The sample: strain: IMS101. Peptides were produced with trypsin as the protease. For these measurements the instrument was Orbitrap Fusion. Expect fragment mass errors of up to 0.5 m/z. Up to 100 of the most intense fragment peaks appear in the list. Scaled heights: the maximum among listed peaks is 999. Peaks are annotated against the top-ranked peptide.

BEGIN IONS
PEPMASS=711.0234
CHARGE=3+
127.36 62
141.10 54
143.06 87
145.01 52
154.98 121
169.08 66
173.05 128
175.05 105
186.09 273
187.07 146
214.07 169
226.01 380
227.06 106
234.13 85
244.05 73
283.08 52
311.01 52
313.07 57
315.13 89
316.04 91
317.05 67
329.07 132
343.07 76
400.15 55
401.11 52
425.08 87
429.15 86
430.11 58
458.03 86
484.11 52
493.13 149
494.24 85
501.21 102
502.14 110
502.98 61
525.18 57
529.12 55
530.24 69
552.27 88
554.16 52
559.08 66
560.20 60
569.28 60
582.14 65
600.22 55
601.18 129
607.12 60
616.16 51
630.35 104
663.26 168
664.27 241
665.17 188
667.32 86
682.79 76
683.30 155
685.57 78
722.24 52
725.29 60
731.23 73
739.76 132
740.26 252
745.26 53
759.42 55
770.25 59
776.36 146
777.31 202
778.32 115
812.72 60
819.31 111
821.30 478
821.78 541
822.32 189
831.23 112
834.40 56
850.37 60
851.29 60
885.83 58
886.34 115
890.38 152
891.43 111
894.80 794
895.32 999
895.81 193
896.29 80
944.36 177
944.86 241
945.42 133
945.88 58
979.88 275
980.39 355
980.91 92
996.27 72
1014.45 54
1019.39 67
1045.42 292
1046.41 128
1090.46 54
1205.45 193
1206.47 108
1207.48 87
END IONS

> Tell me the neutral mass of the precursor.
2130.048 Da; that is (m/z − 1.00728) times 3.

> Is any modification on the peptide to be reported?
No, nothing to report.

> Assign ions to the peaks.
{"175.05": "y1", "819.31": "y8", "1045.42": "y10", "683.30": "y12^2+", "740.26": "y13^2+", "821.78": "y14^2+", "895.32": "y15^2+", "944.86": "y16^2+", "980.39": "y17^2+", "173.05": "b2", "343.07": "b4", "226.01": "b3-H2O", "145.01": "a2", "315.13": "y3-H2O or a4", "1046.41": "y10 iso1"}

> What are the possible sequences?
ATAVFYNYRPESNLATASR
ID confidence: high, 99%

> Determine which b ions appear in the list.
b2 and b4.

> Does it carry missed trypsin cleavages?
Count: 0.

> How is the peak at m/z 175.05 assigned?
For m/z 175.05, the assignment is y1: the last residue (R), charge 1+.

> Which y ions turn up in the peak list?
y1, y8, y10, y12, y13, y14, y15, y16 and y17.